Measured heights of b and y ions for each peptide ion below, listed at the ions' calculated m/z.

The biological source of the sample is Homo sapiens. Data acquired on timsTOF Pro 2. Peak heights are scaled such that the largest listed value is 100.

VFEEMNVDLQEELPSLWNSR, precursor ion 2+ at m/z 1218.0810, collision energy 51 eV
247.144 / 32 [b2]
262.151 / 74 [y2]
376.187 / 55 [b3]
376.194 / 56 [y3]
505.229 / 40 [b4]
562.273 / 44 [y4]
636.270 / 58 [b5]
675.357 / 38 [y5]
750.313 / 60 [b6]
762.389 / 49 [y6]
849.381 / 45 [b7]
859.442 / 100 [y7]
964.408 / 32 [b8]
972.526 / 46 [y8]
1077.492 / 32 [b9]
1101.569 / 38 [y9]
1205.551 / 69 [b10]
1230.611 / 32 [y10]
1334.593 / 14 [b11]
1358.670 / 41 [y11]
1463.636 / 92 [b12]
1471.754 / 6 [y12]

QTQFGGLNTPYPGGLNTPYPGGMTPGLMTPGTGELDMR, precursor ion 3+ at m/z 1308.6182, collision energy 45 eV
306.159 / 26 [y2]
421.186 / 45 [y3]
505.241 / 64 [b4]
538.756 / 49 [y10²⁺]
562.262 / 38 [b5]
720.334 / 59 [y6]
732.367 / 29 [b7]
737.855 / 100 [y14²⁺]
788.379 / 41 [y15²⁺]
846.410 / 53 [b8]
947.458 / 50 [b9]
959.447 / 80 [y19²⁺]
975.456 / 76 [y9]
1076.504 / 44 [y10]
1089.505 / 66 [y21²⁺]
1140.029 / 53 [y22²⁺]
1197.050 / 29 [y23²⁺]
1207.545 / 29 [y11]
1207.574 / 50 [b11]
1304.627 / 61 [b12]
1310.614 / 6 [y26²⁺]
1320.629 / 52 [y12]
1359.140 / 68 [y27²⁺]
1361.648 / 48 [b13]
1418.670 / 34 [b14]
1474.703 / 43 [y14]
1489.198 / 52 [y29²⁺]

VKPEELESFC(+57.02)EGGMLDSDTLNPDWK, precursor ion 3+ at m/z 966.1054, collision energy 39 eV
545.272 / 25 [y4]
659.315 / 32 [y5]
731.830 / 100 [b13²⁺]
772.399 / 35 [y6]
774.854 / 50 [y14²⁺]
797.350 / 58 [b14²⁺]
825.435 / 37 [b7]
873.446 / 25 [y7]
919.390 / 43 [y16²⁺]
988.473 / 20 [y8]
1012.435 / 43 [b18²⁺]
1075.505 / 46 [y9]
1157.504 / 31 [y20²⁺]
1190.532 / 31 [y10]
1219.566 / 25 [b10]
1303.616 / 30 [y11]

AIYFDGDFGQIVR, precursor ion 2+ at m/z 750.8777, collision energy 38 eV
348.192 / 46 [b3]
387.271 / 63 [y3]
495.260 / 30 [b4]
515.330 / 24 [y4]
572.352 / 89 [y5]
610.287 / 36 [b5]
719.420 / 45 [y6]
782.336 / 18 [b7]
834.447 / 32 [y7]
891.468 / 100 [y8]
1006.495 / 70 [y9]
1114.484 / 25 [b10]
1153.564 / 42 [y10]
1316.627 / 46 [y11]

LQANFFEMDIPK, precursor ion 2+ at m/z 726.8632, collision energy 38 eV
242.150 / 100 [b2]
313.187 / 93 [b3]
357.250 / 73 [y3]
472.277 / 7 [y4]
574.298 / 71 [b5]
603.317 / 68 [y5]
732.360 / 42 [y6]
879.428 / 50 [y7]
1026.496 / 64 [y8]
1096.477 / 58 [b9]
1140.539 / 47 [y9]
1211.577 / 89 [y10]

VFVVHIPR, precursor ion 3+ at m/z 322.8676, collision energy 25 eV
261.661 / 100 [y4²⁺]
272.172 / 49 [y2]
385.256 / 27 [y3]
522.315 / 39 [y4]
621.383 / 14 [y5]
720.452 / 27 [y6]

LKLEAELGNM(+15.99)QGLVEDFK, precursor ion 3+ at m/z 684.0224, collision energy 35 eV
242.186 / 17 [b2]
294.181 / 26 [y2]
355.270 / 16 [b3]
409.208 / 25 [y3]
427.753 / 14 [b8²⁺]
468.245 / 10 [y8²⁺]
484.313 / 19 [b4]
484.774 / 27 [b9²⁺]
538.251 / 82 [y4]
541.763 / 29 [y9²⁺]
555.350 / 12 [b5]
558.292 / 26 [b10²⁺]
598.784 / 12 [y10²⁺]
622.321 / 15 [b11²⁺]
627.295 / 12 [y11²⁺]
637.319 / 85 [y5]
650.832 / 18 [b12²⁺]
683.837 / 14 [y12²⁺]
684.393 / 27 [b6]
707.374 / 6 [b13²⁺]
748.359 / 12 [y13²⁺]
750.403 / 29 [y6]
756.908 / 17 [b14²⁺]
783.877 / 13 [y14²⁺]
797.477 / 15 [b7]
807.425 / 100 [y7]
821.429 / 11 [b15²⁺]
848.398 / 9 [y15²⁺]
854.498 / 41 [b8]
878.943 / 11 [b16²⁺]
904.940 / 8 [y16²⁺]
935.483 / 37 [y8]
968.541 / 39 [b9]
968.988 / 15 [y17²⁺]
1082.519 / 8 [y9]
1115.577 / 22 [b10]
1243.635 / 7 [b11]
1253.583 / 8 [y11]
1300.657 / 3 [b12]

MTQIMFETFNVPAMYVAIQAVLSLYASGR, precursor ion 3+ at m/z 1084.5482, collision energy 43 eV
390.210 / 100 [y4]
553.273 / 53 [y5]
753.389 / 21 [y7]
965.541 / 57 [y9]
1036.579 / 72 [y10]
1348.758 / 52 [y13]

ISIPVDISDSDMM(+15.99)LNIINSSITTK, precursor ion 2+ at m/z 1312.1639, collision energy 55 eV
510.329 / 41 [b5]
549.324 / 56 [y5]
625.356 / 91 [b6]
636.356 / 75 [y6]
738.440 / 61 [b7]
750.399 / 59 [y7]
863.483 / 7 [y8]
940.499 / 100 [b9]
976.567 / 88 [y9]
1090.610 / 46 [y10]
1273.598 / 37 [b12]

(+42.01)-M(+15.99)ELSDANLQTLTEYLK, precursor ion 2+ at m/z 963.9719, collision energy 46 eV
260.197 / 59 [y2]
319.096 / 65 [b2]
423.260 / 58 [y3]
432.180 / 100 [b3]
519.212 / 47 [b4]
552.303 / 19 [y4]
634.239 / 37 [b5]
653.350 / 67 [y5]
705.276 / 54 [b6]
766.435 / 25 [y6]
819.319 / 19 [b7]
867.482 / 66 [y7]
932.403 / 78 [b8]
995.541 / 32 [y8]
1060.462 / 33 [b9]
1108.625 / 40 [y9]
1161.509 / 31 [b10]
1222.668 / 75 [y10]
1274.593 / 5 [b11]
1293.705 / 43 [y11]
1408.732 / 30 [y12]
1495.764 / 56 [y13]
1608.848 / 20 [y14]
1667.747 / 37 [b14]

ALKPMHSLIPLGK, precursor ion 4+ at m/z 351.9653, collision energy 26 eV
317.218 / 65 [y3]
339.691 / 92 [b6²⁺]
383.207 / 58 [b7²⁺]
414.271 / 100 [y4]
541.317 / 77 [b5]
678.376 / 22 [b6]
765.408 / 37 [b7]
878.492 / 21 [b8]